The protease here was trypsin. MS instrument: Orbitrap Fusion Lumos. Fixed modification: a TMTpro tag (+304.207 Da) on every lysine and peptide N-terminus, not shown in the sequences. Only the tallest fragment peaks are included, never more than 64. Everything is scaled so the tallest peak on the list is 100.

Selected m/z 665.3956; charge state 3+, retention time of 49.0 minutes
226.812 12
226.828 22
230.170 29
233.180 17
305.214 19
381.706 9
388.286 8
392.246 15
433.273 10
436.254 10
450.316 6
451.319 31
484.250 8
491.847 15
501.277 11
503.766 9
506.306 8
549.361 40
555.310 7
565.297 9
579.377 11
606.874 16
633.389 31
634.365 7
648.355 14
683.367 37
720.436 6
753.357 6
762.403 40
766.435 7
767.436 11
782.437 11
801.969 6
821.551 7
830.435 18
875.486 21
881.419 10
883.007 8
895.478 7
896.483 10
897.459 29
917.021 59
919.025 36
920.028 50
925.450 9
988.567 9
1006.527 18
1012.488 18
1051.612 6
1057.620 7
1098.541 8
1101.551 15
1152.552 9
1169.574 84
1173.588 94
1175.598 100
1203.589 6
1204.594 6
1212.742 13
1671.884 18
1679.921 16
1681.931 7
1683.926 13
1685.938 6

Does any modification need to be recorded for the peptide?
Affirmative: deamidation on N5.

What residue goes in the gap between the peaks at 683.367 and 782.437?
gap=99.070; residue=valine (V); residue mass=99.068

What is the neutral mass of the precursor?
It comes to 1993.165 Da, via (m/z − 1.00728) × 3.

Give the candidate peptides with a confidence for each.
SYQVN(+0.98)DVKK
P(correct): 0.99
Alternative assignments: none close

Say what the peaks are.
305.214 (intact tag), 392.246 (b1), 451.319 (y1), 491.847 (y3(2+)), 549.361 (y4(2+)), 555.310 (b2), 606.874 (y5(2+)), 683.367 (b3), 720.436 (y7(2+)), 782.437 (b4), 801.969 (y8(2+)), 897.459 (b5), 1012.488 (b6), 1212.742 (y5)

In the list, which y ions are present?
y1, y3, y4, y5, y7 and y8.

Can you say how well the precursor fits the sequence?
Calculated m/z 665.3961 implies an error of -0.8 ppm.

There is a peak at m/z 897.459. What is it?
The peak at m/z 897.459 is b5: the first 5 residues (SYQVN), charge 1+.